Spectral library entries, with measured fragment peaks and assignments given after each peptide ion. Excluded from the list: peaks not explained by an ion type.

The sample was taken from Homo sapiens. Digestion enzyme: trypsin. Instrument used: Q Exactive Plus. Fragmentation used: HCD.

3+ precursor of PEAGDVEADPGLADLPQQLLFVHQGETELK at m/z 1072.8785
120.081[5] imm. F / 129.102[5] y1-H2O / 199.108[10] a2 / 226.119[11] internal PQ / 227.103[21] b2
298.141[11] b3 / 354.179[17] internal PQQ / 452.176[11] b5-H2O / 454.232[17] internal DLPQ / 470.188[31] b5
551.255[6] b6-H2O / 569.261[14] b6 / 676.350[6] y6 / 698.301[13] b7 / 769.330[10] b8
804.407[8] y7 / 883.989[29] y15^2 / 940.514[16] y16^2 / 941.478[29] y8 / 1033.546[13] y18^2
1040.542[14] y9 / 1151.522[9] b12 / 1167.132[56] y21^2 / 1167.630[100] y21^2 M+1 / 1187.614[32] y10
1260.173[11] y23^2 / 1300.694[20] y11 / 1324.691[9] y24^2 / 1337.598[15] b14 / 1413.772[9] y12
1450.674[21] b15 / 1766.965[26] y15
Est. probability: 99%

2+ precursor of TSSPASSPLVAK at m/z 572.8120
129.102[91] y1-H2O / 130.087[17] y1-NH3 / 141.103[12] internal PA-CO / 147.113[28] y1 / 157.097[10] internal SP-CO
161.092[16] a2 / 167.081[6] internal SP-H2O / 169.098[14] internal PA / 171.077[26] b2-H2O / 185.092[15] internal SP
189.087[18] b2 / 200.140[18] y2-H2O / 201.123[18] y2-NH3 / 218.150[15] y2 / 238.119[11] internal SPA-H2O
256.129[12] internal SPA / 258.110[20] b3-H2O / 343.159[7] internal SSPA / 426.254[10] y9-H2O^2 / 435.258[100] y9^2
469.766[21] y10-H2O^2 / 478.773[22] y10^2 / 527.352[15] y5 / 614.381[12] y6 / 701.426[48] y7
772.455[45] y8 / 869.509[67] y9 / 956.545[22] y10
Est. probability: 99%

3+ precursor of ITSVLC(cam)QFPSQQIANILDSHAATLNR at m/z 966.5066
110.072[9] imm. H / 120.081[34] imm. F / 175.119[9] y1 / 197.129[10] b2-H2O / 248.139[100] internal QF-CO
276.136[21] internal QF / 284.160[24] b3-H2O / 288.156[9] internal TSV / 289.094[10] internal C(cam)Q / 373.242[10] a4
383.229[17] b4-H2O / 401.241[16] b4 / 441.208[10] internal PSQQ / 503.291[10] y4 / 514.324[10] b5
549.285[15] y10^2 / 645.371[12] y6 / 869.457[15] y8 / 874.464[10] y16-NH3^2 / 949.469[18] b8
975.014[91] y18^2 / 984.480[17] y9 / 1048.554[46] y19^2 / 1097.568[41] y10 / 1115.550[9] b10-H2O
1183.600[15] y21-H2O^2 / 1192.591[34] y21^2 / 1249.127[14] y22^2 / 1324.695[15] y12 / 1395.760[17] y13
1508.838[11] y14
Est. probability: 99%

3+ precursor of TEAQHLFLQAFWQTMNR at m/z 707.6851
110.071[16] imm. H / 120.081[100] imm. F / 159.092[37] imm. W / 175.119[12] y1 / 231.097[14] b2
460.254[19] internal FLQA / 521.251[34] y4 / 567.251[9] b5 / 632.290[14] y5-NH3 / 649.307[58] y5
680.341[17] b6 / 835.390[69] y6 / 940.489[29] b8 / 982.458[24] y7 / 1053.495[27] y8
1068.542[9] b9 / 1139.589[27] b10 / 1286.656[10] b11
Est. probability: 99%